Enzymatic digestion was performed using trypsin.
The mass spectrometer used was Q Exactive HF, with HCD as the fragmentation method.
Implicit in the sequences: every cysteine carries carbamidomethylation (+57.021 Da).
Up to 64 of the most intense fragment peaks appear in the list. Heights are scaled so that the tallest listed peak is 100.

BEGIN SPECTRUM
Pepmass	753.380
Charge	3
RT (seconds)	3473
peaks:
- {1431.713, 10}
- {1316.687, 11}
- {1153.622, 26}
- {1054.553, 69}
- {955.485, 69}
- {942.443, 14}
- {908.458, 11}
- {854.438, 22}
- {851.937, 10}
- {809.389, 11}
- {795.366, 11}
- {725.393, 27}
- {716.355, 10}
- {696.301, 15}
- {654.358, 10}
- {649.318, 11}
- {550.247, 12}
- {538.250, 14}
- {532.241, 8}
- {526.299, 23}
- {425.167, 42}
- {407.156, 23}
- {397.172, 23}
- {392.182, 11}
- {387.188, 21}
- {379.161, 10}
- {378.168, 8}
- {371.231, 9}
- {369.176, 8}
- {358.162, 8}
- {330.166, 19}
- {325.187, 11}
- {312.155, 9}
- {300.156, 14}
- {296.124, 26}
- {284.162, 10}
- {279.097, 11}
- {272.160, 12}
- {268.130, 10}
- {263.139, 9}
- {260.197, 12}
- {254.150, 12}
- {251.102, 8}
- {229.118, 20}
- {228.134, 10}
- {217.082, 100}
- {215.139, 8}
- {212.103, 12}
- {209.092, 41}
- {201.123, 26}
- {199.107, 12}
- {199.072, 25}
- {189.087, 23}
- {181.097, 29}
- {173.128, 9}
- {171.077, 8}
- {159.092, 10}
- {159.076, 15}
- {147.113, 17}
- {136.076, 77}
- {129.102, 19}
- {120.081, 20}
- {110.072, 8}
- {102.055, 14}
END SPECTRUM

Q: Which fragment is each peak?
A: 147.113: y1 | 260.197: y2 | 526.299: y4 | 654.358: y5 | 725.393: y6 | 854.438: y7 | 955.485: y8 | 1054.553: y9 | 1153.622: y10 | 1316.687: y11 | 1431.713: y12 | 716.355: y12^2+ | 851.937: y15^2+ | 942.443: b9 | 129.102: y1-H2O | 371.231: y3-H2O | 209.092: b2-H2O | 296.124: b3-H2O | 425.167: b4-H2O | 538.250: b5-H2O | 102.055: a1 | 199.107: a2 | 159.076: internal SA | 173.128: internal LS-CO | 189.087: internal SE-CO | 199.072: internal SE-H2O | 201.123: internal LS | 217.082: internal SE | 229.118: internal LD | 251.102: internal DY-CO | 254.150: internal LSA-H2O | 263.139: internal YV | 272.160: internal LSA | 279.097: internal DY | 300.156: internal ALD | 312.155: internal SEL-H2O | 330.166: internal SEL | 378.168: internal DYV | 387.188: internal SALD | 392.182: internal LDY | 110.072: H immonium | 136.076: Y immonium

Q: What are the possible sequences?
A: EPSELSALDYVVTEAQHELK
Assignment confidence: almost certain, 99%
Other contenders: -

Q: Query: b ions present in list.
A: b9.

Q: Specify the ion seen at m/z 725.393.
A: That's y6 at m/z 725.393, in other words the last 6 residues (AQHELK), charge 1+.